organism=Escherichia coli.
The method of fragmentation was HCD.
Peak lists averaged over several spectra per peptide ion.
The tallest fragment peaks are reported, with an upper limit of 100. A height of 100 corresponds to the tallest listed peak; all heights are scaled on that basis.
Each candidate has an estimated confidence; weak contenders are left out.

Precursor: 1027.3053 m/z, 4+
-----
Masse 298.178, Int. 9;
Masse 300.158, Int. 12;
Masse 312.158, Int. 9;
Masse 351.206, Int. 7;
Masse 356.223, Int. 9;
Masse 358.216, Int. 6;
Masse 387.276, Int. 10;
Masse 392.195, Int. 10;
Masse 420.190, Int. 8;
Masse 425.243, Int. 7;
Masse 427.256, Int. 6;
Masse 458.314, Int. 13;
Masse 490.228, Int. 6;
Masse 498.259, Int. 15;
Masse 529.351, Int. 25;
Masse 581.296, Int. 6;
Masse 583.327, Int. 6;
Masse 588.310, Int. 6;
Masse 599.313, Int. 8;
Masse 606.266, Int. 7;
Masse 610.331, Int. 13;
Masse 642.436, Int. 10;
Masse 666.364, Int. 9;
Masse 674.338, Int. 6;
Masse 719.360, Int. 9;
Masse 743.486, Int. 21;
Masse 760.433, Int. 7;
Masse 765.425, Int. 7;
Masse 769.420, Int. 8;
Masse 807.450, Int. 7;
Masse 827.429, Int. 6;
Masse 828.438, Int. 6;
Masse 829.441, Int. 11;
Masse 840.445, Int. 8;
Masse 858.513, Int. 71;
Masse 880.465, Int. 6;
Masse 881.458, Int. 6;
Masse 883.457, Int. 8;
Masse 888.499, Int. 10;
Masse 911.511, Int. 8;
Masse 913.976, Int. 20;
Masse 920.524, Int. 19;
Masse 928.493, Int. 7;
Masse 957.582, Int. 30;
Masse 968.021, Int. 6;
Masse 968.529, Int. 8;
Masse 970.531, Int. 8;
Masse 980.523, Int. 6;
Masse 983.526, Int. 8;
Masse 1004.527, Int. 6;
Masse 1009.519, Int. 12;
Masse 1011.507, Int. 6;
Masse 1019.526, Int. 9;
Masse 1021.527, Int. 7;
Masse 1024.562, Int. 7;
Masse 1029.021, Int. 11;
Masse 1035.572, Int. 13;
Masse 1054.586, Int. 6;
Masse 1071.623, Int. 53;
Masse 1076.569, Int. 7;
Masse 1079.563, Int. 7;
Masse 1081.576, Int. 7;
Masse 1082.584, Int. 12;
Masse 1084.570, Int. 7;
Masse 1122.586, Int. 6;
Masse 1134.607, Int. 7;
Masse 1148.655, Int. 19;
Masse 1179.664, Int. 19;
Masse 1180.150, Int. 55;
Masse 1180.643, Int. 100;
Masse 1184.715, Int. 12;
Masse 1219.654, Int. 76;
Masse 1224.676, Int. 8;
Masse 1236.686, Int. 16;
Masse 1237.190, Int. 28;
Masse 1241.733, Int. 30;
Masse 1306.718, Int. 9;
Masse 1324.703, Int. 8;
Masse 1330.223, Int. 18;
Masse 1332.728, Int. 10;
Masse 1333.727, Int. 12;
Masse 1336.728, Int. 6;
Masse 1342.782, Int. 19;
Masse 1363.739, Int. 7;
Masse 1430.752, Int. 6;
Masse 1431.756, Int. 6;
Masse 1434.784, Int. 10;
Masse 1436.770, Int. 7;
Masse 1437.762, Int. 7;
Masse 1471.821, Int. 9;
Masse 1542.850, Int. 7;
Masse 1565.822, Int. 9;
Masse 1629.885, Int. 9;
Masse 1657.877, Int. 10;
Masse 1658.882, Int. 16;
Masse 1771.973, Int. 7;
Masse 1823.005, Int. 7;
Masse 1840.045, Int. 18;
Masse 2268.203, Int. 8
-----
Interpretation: ADLLPHLQFLASQMNFLDIVPISAETGLNVDTIAAIVR
ID confidence: very high, 99%
Mods: none
Monoisotopic mass: 4105.1922 Da
Intensity explained: 44%
Source protein: GTPase Era (era, P06616)
Position in protein: 133-170
Stretches of unproven order: A1-L3, L4-L7, A11-S12, D18-I19, P21-I22, I36-R38
Assigned peaks:
  298.178 int PIS
  300.158 b3
  387.276 y3
  425.243 int DIVP
  458.314 y4
  490.228 int NFLD
  498.259 int PISAE
  529.351 y5
  599.313 int PISAET
  642.436 y6
  743.486 y7
  760.433 b7
  840.445 b15++
  858.513 y8
  888.499 b8
  911.511 y18-H2O++
  913.976 b16++
  920.524 y18++
  957.582 y9
  970.531 b17++
  1019.526 b18-NH3++
  1035.572 b9
  1054.586 y10-NH3
  1071.623 y10
  1084.570 b19++
  1148.655 b10
  1184.715 y11
  1241.733 y12
  1306.718 b12
  1336.728 y25++
  1342.782 y13
  1434.784 b13
  1471.821 y14
  1542.850 y15
  1565.822 b14
  1629.885 y16
  1823.005 y18-NH3
  1840.045 y18